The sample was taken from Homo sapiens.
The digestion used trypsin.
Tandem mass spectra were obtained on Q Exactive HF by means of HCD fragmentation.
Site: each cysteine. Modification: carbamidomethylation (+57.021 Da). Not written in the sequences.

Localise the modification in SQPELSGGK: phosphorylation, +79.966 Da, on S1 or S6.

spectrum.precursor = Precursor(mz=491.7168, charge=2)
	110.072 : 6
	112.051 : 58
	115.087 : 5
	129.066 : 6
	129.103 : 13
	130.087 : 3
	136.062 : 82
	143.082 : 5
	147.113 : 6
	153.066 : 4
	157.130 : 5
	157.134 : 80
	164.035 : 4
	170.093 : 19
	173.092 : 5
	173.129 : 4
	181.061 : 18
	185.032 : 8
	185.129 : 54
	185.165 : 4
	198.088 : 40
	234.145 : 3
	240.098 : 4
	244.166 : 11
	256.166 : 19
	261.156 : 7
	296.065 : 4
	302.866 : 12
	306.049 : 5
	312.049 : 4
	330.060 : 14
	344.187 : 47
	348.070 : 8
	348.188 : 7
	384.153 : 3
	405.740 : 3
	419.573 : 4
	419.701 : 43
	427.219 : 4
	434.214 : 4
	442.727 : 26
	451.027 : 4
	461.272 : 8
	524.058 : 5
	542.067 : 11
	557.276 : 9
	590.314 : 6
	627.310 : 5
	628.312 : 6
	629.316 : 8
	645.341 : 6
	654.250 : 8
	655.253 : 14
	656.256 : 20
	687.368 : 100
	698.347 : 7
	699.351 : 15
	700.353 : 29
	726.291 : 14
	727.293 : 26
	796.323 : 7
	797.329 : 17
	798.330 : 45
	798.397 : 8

Checked against y7(2+) at 344.187, y5 at 461.272 and y7 at 687.368: S1 fits, no fit for S6. The modification lies on S1, hence S[+79.9663]QPELSGGK.

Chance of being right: 0.99
Labelled peaks:
- 129.103: y1-H2O
- 130.087: y1-NH3
- 147.113: y1
- 198.088: b2-H3PO4
- 261.156: y3
- 296.065: b2
- 344.187: y7(2+)
- 348.188: y4
- 427.219: PELS internal
- 442.727: parent-H3PO4(2+)
- 461.272: y5
- 590.314: y6
- 687.368: y7
- 798.397: y8-NH3